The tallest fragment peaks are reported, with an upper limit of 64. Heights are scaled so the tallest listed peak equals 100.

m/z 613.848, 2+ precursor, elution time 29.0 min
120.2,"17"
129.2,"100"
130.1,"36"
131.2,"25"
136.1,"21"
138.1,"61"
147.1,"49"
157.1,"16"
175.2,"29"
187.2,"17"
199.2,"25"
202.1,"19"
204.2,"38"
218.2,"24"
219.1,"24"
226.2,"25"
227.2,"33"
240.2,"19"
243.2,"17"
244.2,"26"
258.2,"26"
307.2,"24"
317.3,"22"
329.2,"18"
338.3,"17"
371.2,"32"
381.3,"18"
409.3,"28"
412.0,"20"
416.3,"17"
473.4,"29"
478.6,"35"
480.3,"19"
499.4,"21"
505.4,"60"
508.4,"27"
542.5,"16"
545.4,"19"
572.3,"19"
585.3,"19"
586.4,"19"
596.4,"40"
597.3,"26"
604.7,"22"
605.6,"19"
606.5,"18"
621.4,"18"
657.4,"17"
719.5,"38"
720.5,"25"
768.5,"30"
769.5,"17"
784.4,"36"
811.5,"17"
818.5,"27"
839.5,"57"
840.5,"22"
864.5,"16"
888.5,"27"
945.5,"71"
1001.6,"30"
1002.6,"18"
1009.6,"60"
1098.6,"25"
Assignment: AAEHVLFIQAK, probability 0.99
Molecular formula: C57H91N15O15
Intensity explained: 34%
From protein: Uncharacterized protein (A0A913X7I8)
Precursor neutral mass: 1225.681 Da
Stretches of unproven order: A1-E3, I8-Q9
Interpreted peaks:
120.2: imm(F)
129.2: y1-H2O
147.1: y1
218.2: y2
244.2: a3
329.2: y3-NH3
381.3: a4
409.3: b4
478.6: y8^2+
480.3: a5
505.4: b9^2+
508.4: b5
621.4: b6
719.5: y6
768.5: b7
769.5: b7 13C
818.5: y7
1009.6: b9

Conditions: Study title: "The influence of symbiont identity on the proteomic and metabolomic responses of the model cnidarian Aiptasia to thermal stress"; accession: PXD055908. The sample derives from Exaiptasia diaphana. Protease for the digest: trypsin. The spectra come from Orbitrap Fusion Lumos, and fragmentation was by HCD. Fragments were measured at unit resolution, so match them within 0.5 m/z.